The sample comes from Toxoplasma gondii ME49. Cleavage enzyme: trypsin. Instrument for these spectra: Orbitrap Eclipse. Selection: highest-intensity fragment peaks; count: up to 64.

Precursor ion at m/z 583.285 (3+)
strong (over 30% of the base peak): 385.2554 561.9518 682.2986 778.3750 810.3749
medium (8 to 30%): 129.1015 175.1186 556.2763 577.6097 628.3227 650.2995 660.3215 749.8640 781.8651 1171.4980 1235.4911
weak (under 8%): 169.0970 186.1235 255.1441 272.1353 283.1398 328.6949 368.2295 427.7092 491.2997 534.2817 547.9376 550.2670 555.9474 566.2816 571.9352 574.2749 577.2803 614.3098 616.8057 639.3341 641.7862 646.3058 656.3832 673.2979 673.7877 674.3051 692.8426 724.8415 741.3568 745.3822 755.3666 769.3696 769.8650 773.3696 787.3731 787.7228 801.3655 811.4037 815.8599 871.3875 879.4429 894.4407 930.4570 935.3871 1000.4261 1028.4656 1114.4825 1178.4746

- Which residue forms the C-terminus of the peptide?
  Arginine, R.

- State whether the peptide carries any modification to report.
  Yes. The peptide carries the following: oxidation on M9.

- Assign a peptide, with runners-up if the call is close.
  KGNESTGVM[Oxidation]GDRDPLR (0.99)

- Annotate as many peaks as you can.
  175.1186: y1, 385.2554: y3, 656.3832: y5, 328.6949: y5^2, 566.2816: y10^2, 616.8057: y11^2, 660.3215: y12^2, 724.8415: y13^2, 781.8651: y14^2, 810.3749: y15^2, 186.1235: b2, 674.3051: b7, 682.2986: b13^2, 787.3731: b15^2, 368.2295: y3-NH3, 811.4037: y7-NH3, 534.2817: y10-CH4SO^2, 628.3227: y12-CH4SO^2, 692.8426: y13-CH4SO^2, 749.8640: y14-CH4SO^2, 778.3750: y15-CH4SO^2, 801.3655: y15-H2O^2, 169.0970: b2-NH3, 283.1398: b3-NH3, 755.3666: b8-H2O, 1028.4656: b11-CH4SO, 673.2979: b13-H2O^2, 673.7877: b13-NH3^2, 561.9518: p-CH4SO^3, 577.2803: p-H2O^3, 577.6097: p-NH3^3, 272.1353: internal DR